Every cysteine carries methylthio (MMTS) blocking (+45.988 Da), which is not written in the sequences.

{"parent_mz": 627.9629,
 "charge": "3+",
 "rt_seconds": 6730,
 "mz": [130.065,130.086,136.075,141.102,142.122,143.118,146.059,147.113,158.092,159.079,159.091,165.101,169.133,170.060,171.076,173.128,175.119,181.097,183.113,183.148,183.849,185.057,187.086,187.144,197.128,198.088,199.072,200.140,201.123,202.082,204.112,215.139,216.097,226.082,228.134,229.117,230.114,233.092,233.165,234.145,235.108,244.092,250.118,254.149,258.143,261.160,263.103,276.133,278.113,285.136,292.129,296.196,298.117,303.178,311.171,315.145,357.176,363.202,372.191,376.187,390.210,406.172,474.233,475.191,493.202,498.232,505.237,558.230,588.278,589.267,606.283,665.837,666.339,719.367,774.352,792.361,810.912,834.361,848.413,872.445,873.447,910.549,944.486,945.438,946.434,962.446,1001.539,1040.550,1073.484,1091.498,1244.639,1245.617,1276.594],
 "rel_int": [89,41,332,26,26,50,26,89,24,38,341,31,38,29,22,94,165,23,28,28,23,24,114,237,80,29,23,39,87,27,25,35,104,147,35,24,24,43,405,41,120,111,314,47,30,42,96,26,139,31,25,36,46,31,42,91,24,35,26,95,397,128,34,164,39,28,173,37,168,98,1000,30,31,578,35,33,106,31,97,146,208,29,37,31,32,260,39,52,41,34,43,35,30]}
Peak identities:
  136.08 imm Y
  158.09 y_1-NH3
  159.09 imm W
  173.13 internal SI-CO
  175.12 y_1
  183.11 internal SI-H2O
  187.14 internal IT-CO
  197.13 internal IT-H2O
  198.09 internal QS-H2O
  201.12 internal SI
  215.14 internal IT
  216.10 internal QS
  226.08 internal NE-H2O
  244.09 internal NE
  250.12 a_2
  278.11 b_2
  292.13 internal YQ
  303.18 y_2
  315.15 internal WQ
  357.18 internal NEI
  390.21 y_3
  406.17 b_3
  475.19 b_4-H2O
  493.20 b_4
  505.24 y_4
  558.23 internal WQNE
  588.28 b_5-H2O
  589.27 b_5-NH3
  606.28 b_5
  719.37 y_6
  774.35 b_6-H2O
  792.36 b_6
  848.41 y_7
  945.44 y_8-NH3
  946.43 y_8-NH3+i
  962.45 y_8
  1073.48 y_9-NH3
  1276.59 b_10
Call: NYQSIWQNEITDSQR
Certainty: almost certain
Alternatives: none in contention
Formula: C80H120N24O29
Calculated mass: 1880.8653 Da
Matched intensity: 66%
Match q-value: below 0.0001
Source protein: ERAD-associated E3 ubiquitin-protein ligase component HRD3 (HRD3, Q05787)
Residues: 73-87
Organism: Saccharomyces cerevisiae
Observed mass: 1880.867 Da

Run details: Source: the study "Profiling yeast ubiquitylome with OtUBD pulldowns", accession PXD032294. The material is from Saccharomyces cerevisiae. Sample conditions: material: whole cell lysate, affinity pulldown eluate; medium: YPD; time: mid-exponential phase. Digestion was done with trypsin. Acquired on Q Exactive.